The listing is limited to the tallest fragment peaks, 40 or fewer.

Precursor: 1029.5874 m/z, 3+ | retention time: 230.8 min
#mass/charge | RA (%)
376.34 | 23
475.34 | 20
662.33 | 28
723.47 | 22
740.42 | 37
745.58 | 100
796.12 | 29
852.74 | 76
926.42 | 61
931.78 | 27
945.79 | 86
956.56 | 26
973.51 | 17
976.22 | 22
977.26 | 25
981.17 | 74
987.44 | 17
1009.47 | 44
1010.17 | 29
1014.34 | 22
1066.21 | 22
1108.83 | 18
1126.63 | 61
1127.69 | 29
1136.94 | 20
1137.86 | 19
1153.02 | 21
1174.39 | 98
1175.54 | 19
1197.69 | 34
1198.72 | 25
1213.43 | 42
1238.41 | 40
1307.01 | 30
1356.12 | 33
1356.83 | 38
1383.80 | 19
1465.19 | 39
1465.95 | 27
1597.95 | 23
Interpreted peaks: 745.58 = b9++; 1174.39 = b17++; 945.79 = b12++; 852.74 = b11++; 981.17 = b13++; 1126.63 = y8; 1009.47 = b14++; 1213.43 = y17++; 1238.41 = b18++; 740.42 = y4; 1197.69 = y9; 1356.12 = b20++ or y20++; 1307.01 = b19++; 796.12 = b10++; 1127.69 = y8 isotope; 662.33 = b4; 956.56 = y6; 1198.72 = y9 isotope; 1597.95 = y12; 376.34 = y1; 723.47 = y4-NH3; 1066.21 = b15++; 475.34 = y2; 1383.80 = y10
Rank 1: (+229.16)-FGLDLK(+229.16)LEDTLWAGLTDQHVK(+229.16)
Match probability: 0.99
Modified residues: a TMT 6/10/11-plex tag on the N-terminus, a TMT 6/10/11-plex tag on K6 and a TMT 6/10/11-plex tag on K21 | Chemical formula: C134[13C]12H231N30[15N]3O39 | Precursor mass error: -0.5 ppm | Share of listed intensity explained: 71% | Source protein: 3-ketoacyl-CoA thiolase, mitochondrial (Acaa2, P13437) | Protein's organism: Rattus norvegicus

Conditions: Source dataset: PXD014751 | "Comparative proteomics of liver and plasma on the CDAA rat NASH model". The sample was taken from Rattus norvegicus. Recorded for this sample: strain: Han Wistar (RjHan:WI); time: 12 weeks on diet; diet: CDAA and CSAA animals mixed in one TMT plex. Enzymatic digestion was performed using trypsin. MS instrument: Orbitrap Fusion Lumos | fragmentation: CID. MS2 resolution: low (0.5 m/z tolerance).